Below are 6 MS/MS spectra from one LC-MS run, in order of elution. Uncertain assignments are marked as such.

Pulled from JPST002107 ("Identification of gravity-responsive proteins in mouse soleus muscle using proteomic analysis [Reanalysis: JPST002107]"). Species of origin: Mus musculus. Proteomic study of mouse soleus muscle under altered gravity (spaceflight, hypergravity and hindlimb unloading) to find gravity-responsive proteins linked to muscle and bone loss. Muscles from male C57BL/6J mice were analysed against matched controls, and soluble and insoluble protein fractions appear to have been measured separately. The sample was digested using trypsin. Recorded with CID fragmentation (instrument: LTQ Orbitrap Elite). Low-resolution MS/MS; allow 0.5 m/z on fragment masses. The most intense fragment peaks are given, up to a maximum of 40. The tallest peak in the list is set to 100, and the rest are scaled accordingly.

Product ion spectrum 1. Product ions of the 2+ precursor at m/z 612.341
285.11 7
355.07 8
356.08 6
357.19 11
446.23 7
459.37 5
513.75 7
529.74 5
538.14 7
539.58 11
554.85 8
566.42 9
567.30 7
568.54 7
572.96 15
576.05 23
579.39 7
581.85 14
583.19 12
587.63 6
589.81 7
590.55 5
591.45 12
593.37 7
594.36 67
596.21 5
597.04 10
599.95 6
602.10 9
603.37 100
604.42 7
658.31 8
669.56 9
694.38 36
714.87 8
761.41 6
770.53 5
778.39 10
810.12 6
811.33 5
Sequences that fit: unassigned

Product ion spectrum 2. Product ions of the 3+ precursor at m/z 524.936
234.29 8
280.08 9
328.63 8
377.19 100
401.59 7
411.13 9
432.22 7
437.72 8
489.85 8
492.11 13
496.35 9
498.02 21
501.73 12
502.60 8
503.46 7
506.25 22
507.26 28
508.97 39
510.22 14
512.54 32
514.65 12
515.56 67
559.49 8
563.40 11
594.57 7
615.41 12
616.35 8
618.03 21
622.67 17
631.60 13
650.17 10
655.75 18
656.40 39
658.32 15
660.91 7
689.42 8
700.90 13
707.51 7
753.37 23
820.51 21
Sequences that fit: unassigned

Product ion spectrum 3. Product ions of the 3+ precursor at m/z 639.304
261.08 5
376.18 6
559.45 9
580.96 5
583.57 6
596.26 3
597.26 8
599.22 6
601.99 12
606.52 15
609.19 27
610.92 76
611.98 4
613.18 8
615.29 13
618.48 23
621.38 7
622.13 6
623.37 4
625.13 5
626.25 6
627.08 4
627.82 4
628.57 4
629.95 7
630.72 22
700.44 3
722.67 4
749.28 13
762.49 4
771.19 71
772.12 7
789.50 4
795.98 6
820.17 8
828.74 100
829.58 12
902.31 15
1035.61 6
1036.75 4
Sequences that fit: {"IM(ox)DPNIVGNEH(cam)YDVAR": 0.25, "IM(ox)DPNIVGNE(cam)HYDVAR": 0.10}
Localization is not certain.
Ions assigned, assuming the first:
261.08 5 b2
376.18 6 b3
559.45 9 y9++
580.96 5 ?
583.57 6 ?
596.26 3 ?
597.26 8 ?
599.22 6 ?
601.99 12 y15+++
606.52 15 ?
609.19 27 y10++
610.92 76 ?
611.98 4 ?
613.18 8 ?
615.29 13 ?
618.48 23 ?
621.38 7 ?
622.13 6 ?
623.37 4 ?
625.13 5 ?
626.25 6 ?
627.08 4 ?
627.82 4 ?
628.57 4 ?
629.95 7 ?
630.72 22 ?
700.44 3 b6
722.67 4 y12++
749.28 13 ?
762.49 4 ?
771.19 71 y13++
772.12 7 ?
789.50 4 ?
795.98 6 ?
820.17 8 ?
828.74 100 y14++
829.58 12 ?
902.31 15 y15++
1035.61 6 ?
1036.75 4 ?

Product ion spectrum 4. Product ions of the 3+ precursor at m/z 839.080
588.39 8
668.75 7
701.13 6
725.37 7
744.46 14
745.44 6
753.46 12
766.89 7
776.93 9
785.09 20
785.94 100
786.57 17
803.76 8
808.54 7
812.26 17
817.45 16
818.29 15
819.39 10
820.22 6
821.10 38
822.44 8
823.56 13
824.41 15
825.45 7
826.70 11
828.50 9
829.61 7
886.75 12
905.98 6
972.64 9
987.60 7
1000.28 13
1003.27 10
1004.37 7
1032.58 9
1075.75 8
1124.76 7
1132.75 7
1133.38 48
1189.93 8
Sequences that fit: {"HIDC(cam)AQVYQNEK(cam)EVGVALQEK": 0.45, "HIDC(cam)AQVYQNE(cam)KEVGVALQEK": 0.20, "HIDC(cam)AQVYQNEKE(cam)VGVALQEK": 0.05}
Localization is not certain.
Ions assigned, assuming the first:
588.39 8 y5
668.75 7 ?
701.13 6 y12++
725.37 7 b6
744.46 14 y7
745.44 6 y7 isotope
753.46 12 ?
766.89 7 ?
776.93 9 ?
785.09 20 ?
785.94 100 ?
786.57 17 ?
803.76 8 ?
808.54 7 ?
812.26 17 ?
817.45 16 ?
818.29 15 ?
819.39 10 ?
820.22 6 ?
821.10 38 ?
822.44 8 ?
823.56 13 ?
824.41 15 b7
825.45 7 ?
826.70 11 ?
828.50 9 ?
829.61 7 ?
886.75 12 b14++
905.98 6 b15-H2O++
972.64 9 y9
987.60 7 b8
1000.28 13 b17++
1003.27 10 ?
1004.37 7 ?
1032.58 9 ?
1075.75 8 y18++
1124.76 7 ?
1132.75 7 ?
1133.38 48 y19++
1189.93 8 y20++

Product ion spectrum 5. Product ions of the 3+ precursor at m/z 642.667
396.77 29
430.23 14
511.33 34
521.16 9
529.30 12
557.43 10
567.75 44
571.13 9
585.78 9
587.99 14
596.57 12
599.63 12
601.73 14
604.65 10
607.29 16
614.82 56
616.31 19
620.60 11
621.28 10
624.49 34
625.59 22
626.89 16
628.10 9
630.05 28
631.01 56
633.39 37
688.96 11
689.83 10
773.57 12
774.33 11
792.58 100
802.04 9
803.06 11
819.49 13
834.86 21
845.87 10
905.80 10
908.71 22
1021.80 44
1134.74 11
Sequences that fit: {"(cam)-LAMQEFMILPVGASSFK": 0.30, "LAM(cam)QEFMILPVGASSFK": 0.05}
Localization is not certain.
Ions assigned, assuming the first:
396.77 29 ?
430.23 14 ?
511.33 34 b8++
521.16 9 ?
529.30 12 ?
557.43 10 ?
567.75 44 b9++
571.13 9 ?
585.78 9 ?
587.99 14 ?
596.57 12 y6
599.63 12 ?
601.73 14 ?
604.65 10 ?
607.29 16 ?
614.82 56 ?
616.31 19 ?
620.60 11 ?
621.28 10 ?
624.49 34 ?
625.59 22 ?
626.89 16 ?
628.10 9 ?
630.05 28 ?
631.01 56 ?
633.39 37 ?
688.96 11 ?
689.83 10 ?
773.57 12 b14++
774.33 11 ?
792.58 100 y8
802.04 9 ?
803.06 11 ?
819.49 13 ?
834.86 21 ?
845.87 10 ?
905.80 10 y9
908.71 22 b7
1021.80 44 b8
1134.74 11 b9

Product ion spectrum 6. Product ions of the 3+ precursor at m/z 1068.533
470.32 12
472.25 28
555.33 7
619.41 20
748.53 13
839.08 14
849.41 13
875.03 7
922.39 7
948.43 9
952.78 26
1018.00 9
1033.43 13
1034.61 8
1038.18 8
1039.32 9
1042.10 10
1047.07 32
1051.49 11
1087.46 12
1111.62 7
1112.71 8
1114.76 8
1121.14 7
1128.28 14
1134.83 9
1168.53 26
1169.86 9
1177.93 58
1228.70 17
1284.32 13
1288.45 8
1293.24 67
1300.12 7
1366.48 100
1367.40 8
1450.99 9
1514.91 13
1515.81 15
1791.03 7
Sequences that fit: {"LAASEAATAISHQAIQILGGMGYVTEM(ox)PAER as its M+1 isotope": 0.40, "LAASEAATAISHQAIQ(deam)ILGGMGYVTEM(ox)PAER": 0.20, "LAASEAATAISHQ(deam)AIQILGGMGYVTEM(ox)PAER": 0.20}
Ions assigned, assuming the first:
470.32 12 ?
472.25 28 y4 or b5
555.33 7 ?
619.41 20 y5
748.53 13 y6
839.08 14 b17++
849.41 13 y7
875.03 7 ?
922.39 7 ?
948.43 9 y8
952.78 26 b20++
1018.00 9 b21++
1033.43 13 ?
1034.61 8 ?
1038.18 8 ?
1039.32 9 ?
1042.10 10 ?
1047.07 32 ?
1051.49 11 ?
1087.46 12 ?
1111.62 7 y9
1112.71 8 ?
1114.76 8 ?
1121.14 7 ?
1128.28 14 b23++
1134.83 9 ?
1168.53 26 y10
1169.86 9 ?
1177.93 58 b24++
1228.70 17 ?
1284.32 13 ?
1288.45 8 ?
1293.24 67 ?
1300.12 7 ?
1366.48 100 y26++ or b27++
1367.40 8 ?
1450.99 9 ?
1514.91 13 b30++
1515.81 15 ?
1791.03 7 ?